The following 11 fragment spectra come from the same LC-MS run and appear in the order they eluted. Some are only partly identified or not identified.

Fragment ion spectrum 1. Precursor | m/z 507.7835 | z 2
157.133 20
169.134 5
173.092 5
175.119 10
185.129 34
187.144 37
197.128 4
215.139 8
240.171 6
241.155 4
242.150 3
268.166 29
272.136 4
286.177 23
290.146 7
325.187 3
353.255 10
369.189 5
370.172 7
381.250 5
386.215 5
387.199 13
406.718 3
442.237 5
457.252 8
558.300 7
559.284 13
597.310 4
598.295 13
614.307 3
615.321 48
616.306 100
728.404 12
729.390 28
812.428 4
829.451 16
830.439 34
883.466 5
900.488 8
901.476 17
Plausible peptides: {"IATIGTAPN[Deamidated]R": 0.80}
Precursor neutral mass: 1013.552 Da
Assignments: 616.306: y(6), 187.144: internal TI-CO, 185.129: b(2), 830.439: y(8), 268.166: b(3)-H2O, 729.390: y(7), 286.177: b(3), 157.133: a(2), 901.476: y(9), 559.284: y(5), 598.295: y(6)-H2O, 387.199: y(3), 175.119: y(1), 215.139: internal TI, 290.146: y(2), 370.172: y(3)-NH3, 173.092: internal AT, 369.189: y(3)-H2O, 381.250: b(4)-H2O, 442.237: y(9)-H2O++, 883.466: y(9)-H2O, 197.128: internal TI-H2O, 272.136: y(2)-H2O, 812.428: y(8)-H2O, 406.718: y(8)-H2O++

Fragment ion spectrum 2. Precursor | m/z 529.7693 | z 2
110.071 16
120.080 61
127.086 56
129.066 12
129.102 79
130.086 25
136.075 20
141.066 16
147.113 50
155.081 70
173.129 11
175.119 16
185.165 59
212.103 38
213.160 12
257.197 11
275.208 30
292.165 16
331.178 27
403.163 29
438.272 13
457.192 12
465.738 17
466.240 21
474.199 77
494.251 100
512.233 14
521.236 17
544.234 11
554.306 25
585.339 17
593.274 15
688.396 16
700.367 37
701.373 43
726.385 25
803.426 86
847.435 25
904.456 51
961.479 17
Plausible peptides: {"[Delta:H(2)C(2)]-AGGFDFYKK": 0.85}
Precursor neutral mass: 1057.524 Da
Order taken from the database: none
Assignments: 129.102: y(1)-H2O, 474.199: b(5), 155.081: b(2), 120.080: imm F, 127.086: a(2), 904.456: y(7), 147.113: y(1), 212.103: b(3), 700.367: y(5), 275.208: y(2), 130.086: y(1)-NH3, 847.435: y(6), 136.075: imm Y, 961.479: y(8), 585.339: y(4), 292.165: internal YK, 438.272: y(3), 257.197: y(2)-H2O

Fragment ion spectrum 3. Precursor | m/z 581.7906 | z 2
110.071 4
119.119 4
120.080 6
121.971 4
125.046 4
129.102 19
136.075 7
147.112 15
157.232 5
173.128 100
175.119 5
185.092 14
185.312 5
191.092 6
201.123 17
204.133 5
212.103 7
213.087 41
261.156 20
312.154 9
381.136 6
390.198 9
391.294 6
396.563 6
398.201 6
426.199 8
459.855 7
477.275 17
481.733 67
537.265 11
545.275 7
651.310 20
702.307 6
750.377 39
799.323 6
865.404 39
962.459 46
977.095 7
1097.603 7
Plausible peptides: {"SIPDVNFENK": 0.99}
Elemental formula: C51H79N13O18
Precursor neutral mass: 1161.567 Da
Order taken from the database: S1-I2
Assignments: 173.128: a(2), 481.733: y(8)++, 962.459: y(8), 213.087: internal PD, 750.377: y(6), 865.404: y(7), 651.310: y(5), 261.156: y(2), 129.102: y(1)-H2O, 201.123: b(2), 147.112: y(1), 185.092: internal PD-CO, 537.265: y(4), 312.154: internal PDV, 390.198: y(3), 426.199: internal PDVN, 702.307: internal PDVNFE, 120.080: imm F

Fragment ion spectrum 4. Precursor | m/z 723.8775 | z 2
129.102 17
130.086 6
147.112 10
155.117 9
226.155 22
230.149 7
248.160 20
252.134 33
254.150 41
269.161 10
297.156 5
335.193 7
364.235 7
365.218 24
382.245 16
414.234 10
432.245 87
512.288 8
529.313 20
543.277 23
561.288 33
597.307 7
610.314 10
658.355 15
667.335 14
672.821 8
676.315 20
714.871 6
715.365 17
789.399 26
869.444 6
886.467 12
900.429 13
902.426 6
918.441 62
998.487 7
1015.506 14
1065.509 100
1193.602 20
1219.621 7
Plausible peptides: {"[Delta:H(2)C(2)]-INKFELDEPSTK": 0.80}
Precursor neutral mass: 1445.740 Da
Assignments: 1065.509: y(9), 432.245: y(4), 918.441: y(8), 254.150: b(2), 561.288: y(5), 789.399: y(7), 365.218: b(3)-NH3, 543.277: y(5)-H2O, 226.155: a(2), 1193.602: y(10), 676.315: y(6), 248.160: y(2), 529.313: b(4), 715.365: parent-NH3++, 129.102: y(1)-H2O, 382.245: b(3), 658.355: b(5), 1015.506: b(8), 900.429: y(8)-H2O, 886.467: b(7), 147.112: y(1), 414.234: y(4)-H2O, 512.288: b(4)-NH3, 597.307: y(10)++, 364.235: b(3)-H2O, 230.149: y(2)-H2O, 335.193: y(3), 998.487: b(8)-NH3, 130.086: y(1)-NH3, 869.444: b(7)-NH3, 714.871: parent-H2O++

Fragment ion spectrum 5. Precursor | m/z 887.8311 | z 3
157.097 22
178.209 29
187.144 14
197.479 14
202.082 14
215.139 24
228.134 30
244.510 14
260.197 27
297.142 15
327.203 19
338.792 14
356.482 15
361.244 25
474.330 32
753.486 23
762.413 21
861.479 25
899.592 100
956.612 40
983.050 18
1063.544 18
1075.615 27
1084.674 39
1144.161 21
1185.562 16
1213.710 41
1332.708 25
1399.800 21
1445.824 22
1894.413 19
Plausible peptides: {"VGAFTK[Carbamidomethyl]TVTITSNAEGQPTKVLTIK": 0.70}
Precursor neutral mass: 2660.471 Da
Assignments: 899.592: y(8), 1213.710: y(11), 1084.674: y(10), 474.330: y(4), 228.134: b(3), 1075.615: b(10), 260.197: y(2), 361.244: y(3), 861.479: b(8), 215.139: internal TI, 157.097: b(2), 762.413: b(7), 327.203: internal PTK, 202.082: internal SN, 187.144: internal TI-CO

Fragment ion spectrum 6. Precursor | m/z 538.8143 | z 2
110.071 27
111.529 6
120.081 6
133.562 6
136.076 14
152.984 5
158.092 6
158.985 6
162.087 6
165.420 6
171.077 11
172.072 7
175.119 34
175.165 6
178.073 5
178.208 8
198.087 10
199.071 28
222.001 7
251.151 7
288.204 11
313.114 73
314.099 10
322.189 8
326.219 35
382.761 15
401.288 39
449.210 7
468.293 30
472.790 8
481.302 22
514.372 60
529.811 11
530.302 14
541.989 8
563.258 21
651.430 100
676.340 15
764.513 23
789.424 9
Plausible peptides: {"[Delta:H(2)C(2)]-DGNLHLLIR": 0.90}
Precursor neutral mass: 1075.614 Da
Order taken from the database: none
Assignments: 651.430: y(5), 313.114: b(3), 514.372: y(4), 401.288: y(3), 326.219: y(5)++, 175.119: y(1), 468.293: y(8)++, 199.071: b(2), 110.071: imm H, 764.513: y(6), 563.258: b(5), 382.761: y(6)++, 676.340: b(6), 530.302: parent-NH3++, 288.204: y(2), 171.077: a(2), 529.811: parent-H2O++, 789.424: b(7), 251.151: internal LH, 172.072: internal GN, 158.092: y(1)-NH3

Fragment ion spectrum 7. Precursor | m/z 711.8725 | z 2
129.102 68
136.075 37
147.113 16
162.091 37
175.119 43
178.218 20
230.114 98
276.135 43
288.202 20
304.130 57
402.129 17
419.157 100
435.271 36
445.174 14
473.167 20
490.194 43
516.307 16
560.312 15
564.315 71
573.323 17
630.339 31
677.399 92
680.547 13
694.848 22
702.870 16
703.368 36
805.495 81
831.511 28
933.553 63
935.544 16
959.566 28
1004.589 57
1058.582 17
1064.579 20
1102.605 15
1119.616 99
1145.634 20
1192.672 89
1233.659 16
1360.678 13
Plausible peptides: {"[Delta:H(2)C(2)]-YNDAQKLEFLR": 0.85}
Precursor neutral mass: 1421.730 Da
Order taken from the database: none
Assignments: 419.157: b(3), 1119.616: y(9), 677.399: y(5), 805.495: y(6), 564.315: y(4), 933.553: y(7), 304.130: b(2), 1004.589: y(8), 276.135: a(2), 175.119: y(1), 490.194: b(4), 136.075: imm Y, 162.091: a(1), 435.271: y(3), 288.202: y(2), 473.167: b(4)-NH3, 402.129: b(3)-NH3, 702.870: parent-H2O++, 1233.659: y(10), 560.312: y(9)++

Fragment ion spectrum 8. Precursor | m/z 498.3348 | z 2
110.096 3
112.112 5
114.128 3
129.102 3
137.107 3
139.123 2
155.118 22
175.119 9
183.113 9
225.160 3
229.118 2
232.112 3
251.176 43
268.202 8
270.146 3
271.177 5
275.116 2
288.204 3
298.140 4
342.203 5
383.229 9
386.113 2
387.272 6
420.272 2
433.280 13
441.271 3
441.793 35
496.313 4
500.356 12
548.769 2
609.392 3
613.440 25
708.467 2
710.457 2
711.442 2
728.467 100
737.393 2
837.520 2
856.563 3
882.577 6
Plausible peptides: {"[Delta:H(2)C(2)]-IKDILVLR": 0.55}
Precursor neutral mass: 994.655 Da
Assignments: 728.467: y(6), 251.176: b(2)-NH3, 613.440: y(5), 500.356: y(4), 175.119: y(1), 383.229: b(3), 268.202: b(2), 387.272: y(3), 342.203: internal DIL, 112.112: a(1), 271.177: y(2)-NH3, 496.313: b(4), 856.563: y(7), 441.271: internal DILV, 288.204: y(2), 609.392: b(5), 711.442: y(6)-NH3, 708.467: b(6), 710.457: y(6)-H2O, 229.118: internal DI, 420.272: y(7)-NH3++

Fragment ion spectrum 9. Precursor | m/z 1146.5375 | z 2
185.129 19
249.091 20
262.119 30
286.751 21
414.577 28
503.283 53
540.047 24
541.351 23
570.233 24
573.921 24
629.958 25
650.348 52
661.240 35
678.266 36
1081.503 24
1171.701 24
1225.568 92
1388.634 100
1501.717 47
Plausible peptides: {"AAFNNC[Carbamidomethyl]IIYGSSTNEFNLEK": 0.90}
Elemental formula: C100H150N26O34S
Precursor neutral mass: 2291.060 Da
Order taken from the database: A1-C6, G10-S11, S12-E15, N17-K20
Assignments: 1388.634: y(12), 1225.568: y(11), 503.283: y(4), 650.348: y(5), 1501.717: y(13), 678.266: b(6), 661.240: b(6)-NH3, 262.119: internal FN, 1081.503: y(9)

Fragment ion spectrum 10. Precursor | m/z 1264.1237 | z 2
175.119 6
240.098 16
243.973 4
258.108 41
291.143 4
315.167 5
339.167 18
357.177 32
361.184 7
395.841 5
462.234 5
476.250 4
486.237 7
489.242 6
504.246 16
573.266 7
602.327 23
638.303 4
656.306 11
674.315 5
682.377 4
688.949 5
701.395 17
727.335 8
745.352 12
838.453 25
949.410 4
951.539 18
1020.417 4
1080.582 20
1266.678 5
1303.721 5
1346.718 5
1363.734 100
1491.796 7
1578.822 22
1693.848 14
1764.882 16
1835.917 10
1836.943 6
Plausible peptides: {"[Acetyl]-SQVFSTAADSQPSVEIHVLQGER": 0.90}
Elemental formula: C108H171N31O39
Precursor neutral mass: 2526.233 Da
Order taken from the database: S1-Q2, S5-T6, S13-V14, G21-E22
Assignments: 1363.734: y(12), 258.108: b(2), 357.177: b(3), 838.453: y(7), 602.327: y(5), 1578.822: y(14), 1080.582: y(9), 339.167: b(3)-H2O, 951.539: y(8), 701.395: y(6), 240.098: b(2)-H2O, 1764.882: y(16), 504.246: b(4), 1693.848: y(15), 745.352: b(7)-H2O, 1835.917: y(17), 486.237: b(4)-H2O, 361.184: y(3), 573.266: b(5)-H2O, 1491.796: y(13), 489.242: y(4), 175.119: y(1), 1346.718: y(12)-NH3, 674.315: b(6)-H2O, 462.234: internal QVFS, 1266.678: y(11), 476.250: a(4), 682.377: y(12)++

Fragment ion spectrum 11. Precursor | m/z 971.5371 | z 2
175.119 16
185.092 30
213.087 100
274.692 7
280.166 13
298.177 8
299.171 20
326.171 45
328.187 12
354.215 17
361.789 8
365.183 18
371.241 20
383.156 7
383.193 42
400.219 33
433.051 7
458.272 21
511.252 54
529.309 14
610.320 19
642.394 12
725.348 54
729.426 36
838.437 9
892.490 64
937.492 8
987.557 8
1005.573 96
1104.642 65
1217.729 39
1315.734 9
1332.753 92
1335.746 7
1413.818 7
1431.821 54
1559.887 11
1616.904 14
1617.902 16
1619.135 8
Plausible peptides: {"[Delta:H(2)C(2)]-ADLGQVDLVIYSLASPVR": 0.90}
Precursor neutral mass: 1941.060 Da
Order taken from the database: A1-D2, P16-V17
Assignments: 213.087: b(2), 1005.573: y(9), 1332.753: y(12), 1104.642: y(10), 892.490: y(8), 725.348: b(7), 1431.821: y(13), 511.252: b(5), 326.171: b(3), 383.193: b(4), 1217.729: y(11), 729.426: y(7), 185.092: a(2), 458.272: y(4), 299.171: internal LGQ, 371.241: y(3), 610.320: b(6), 365.183: b(4)-H2O, 354.215: y(3)-NH3, 1617.902: y(15) 13C, 175.119: y(1), 1616.904: y(15), 529.309: y(5), 328.187: internal VDL, 642.394: y(6), 1559.887: y(14), 1315.734: y(12)-NH3, 838.437: b(8), 987.557: y(9)-H2O, 937.492: b(9), 298.177: a(3), 1413.818: y(13)-H2O

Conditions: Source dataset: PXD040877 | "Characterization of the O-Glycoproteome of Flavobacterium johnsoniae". The sample was taken from Flavobacterium johnsoniae UW101. Sample details: strain: UW101; extract: SDS-PAGE gel bands, trypsin digest. Digestion enzyme: trypsin. MS/MS acquired on Orbitrap Fusion Lumos.